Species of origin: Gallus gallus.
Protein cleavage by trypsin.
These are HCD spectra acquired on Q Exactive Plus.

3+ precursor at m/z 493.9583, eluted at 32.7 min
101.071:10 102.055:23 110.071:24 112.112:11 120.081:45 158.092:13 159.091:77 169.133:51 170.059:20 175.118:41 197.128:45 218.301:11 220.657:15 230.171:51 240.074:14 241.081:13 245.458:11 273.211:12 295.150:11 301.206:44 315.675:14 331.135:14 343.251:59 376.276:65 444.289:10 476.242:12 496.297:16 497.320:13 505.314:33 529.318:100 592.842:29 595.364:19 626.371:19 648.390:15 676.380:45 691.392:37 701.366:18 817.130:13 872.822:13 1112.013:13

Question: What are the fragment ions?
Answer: 376.276 [y1+], 505.314 [y2+], 691.392 [y3+], 301.206 [b1+], 529.318 [b3+], 676.380 [b4+], 273.211 [a1+], 648.390 [a4+], 102.055 [immonium E], 120.081 [immonium F], 159.091 [immonium W], 230.171 [cleaved tag]

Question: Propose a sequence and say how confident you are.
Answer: [+229.1629]-ALDFIWEK[+229.1629] (confidence 99%)

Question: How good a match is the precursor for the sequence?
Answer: Computed m/z 493.9586, giving -0.6 ppm error.

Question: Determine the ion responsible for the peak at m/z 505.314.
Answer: m/z 505.314 is y2+: the last 2 residues (EK), charge 1+.